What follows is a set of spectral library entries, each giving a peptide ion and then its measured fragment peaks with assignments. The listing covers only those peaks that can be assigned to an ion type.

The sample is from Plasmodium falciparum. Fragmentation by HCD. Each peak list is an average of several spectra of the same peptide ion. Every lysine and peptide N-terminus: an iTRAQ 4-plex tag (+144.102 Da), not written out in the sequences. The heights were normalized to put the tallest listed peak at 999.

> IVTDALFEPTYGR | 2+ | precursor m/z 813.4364
```text
593.3043=999 [y5]
1053.5371=898 [y9]
145.1079=780 [cleaved tag]
573.3368=749 [b4]
258.1935=722 [b1]
1368.6793=619 [y12]
1269.6122=572 [y11]
644.3740=559 [b5]
869.4169=473 [y7]
982.4996=366 [y8]
136.0757=359 [imm(Y)]
230.1985=335 [a1]
1168.5675=305 [y10]
757.4612=285 [b6]
357.2632=284 [b2]
175.1191=269 [y1]
722.3455=226 [y6]
576.2775=221 [y5-NH3]
440.2998=210 [b3-H2O]
232.1404=126 [y2]
```
Match probability: 99%

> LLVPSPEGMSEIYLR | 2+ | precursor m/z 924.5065
```text
1378.6676=999 [y12]
371.2777=904 [b2]
470.3465=621 [b3]
258.1933=534 [b1]
442.3515=393 [a3]
145.1083=367 [cleaved tag]
968.4876=220 [y8]
136.0758=216 [imm(Y)]
175.1189=216 [y1]
564.3513=187 [y4]
230.1982=156 [a1]
1194.5825=124 [y10]
1477.7360=89 [y13]
343.2829=86 [a2]
284.1241=82 [internal-PEG]
227.1027=73 [internal-PE]
451.2671=69 [y3]
1361.6573=67 [y12-H2O M+1]
1281.6147=64 [y11]
597.7950=63 [y10++]
1360.6545=56 [y12-H2O]
780.4266=53 [y6]
631.2402=51 [internal-PEGMSE]
1590.8190=51 [y14]
157.0971=49 [internal-PS-CO]
217.0819=49 [internal-SE]
599.2498=49 [internal-PSPEGM]
185.0921=47 [internal-PS]
```
Match probability: 99%

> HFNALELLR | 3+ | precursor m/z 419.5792
```text
530.3306=999 [y4]
272.1442=709 [b3++]
175.1191=674 [y1]
543.2808=531 [b3]
401.2878=489 [y3]
614.3179=425 [b4]
282.1689=292 [b1]
271.1771=279 [y2-NH3]
288.2036=251 [y2]
643.4152=240 [y5]
512.3199=240 [y4-H2O]
243.1344=229 [internal-LE]
215.1394=207 [internal-LE-CO]
158.0927=154 [y1-NH3]
307.6630=142 [b4++]
429.2379=134 [b2]
145.1082=112 [cleaved tag]
586.3236=107 [a4]
714.4518=80 [y6]
384.2617=67 [y3-NH3]
```
Match probability: 99%

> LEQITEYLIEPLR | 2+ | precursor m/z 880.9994
```text
515.2967=999 [b3]
1133.6237=703 [y9]
385.2570=604 [y3]
136.0760=587 [imm(Y)]
145.1085=571 [cleaved tag]
175.1192=374 [y1]
628.3809=322 [b4]
903.5326=321 [y7]
258.1940=316 [b1]
387.2377=282 [b2]
1246.7075=273 [y10]
1503.8113=259 [y12]
368.2303=232 [y3-NH3]
1032.5775=206 [y8]
1374.7659=204 [y11]
858.4740=194 [b6]
230.1989=172 [a1]
487.3014=172 [a3]
514.3006=172 [y4]
740.4678=159 [y6]
277.1523=155 [internal-YL]
1021.5369=155 [b7]
```
Match probability: 99%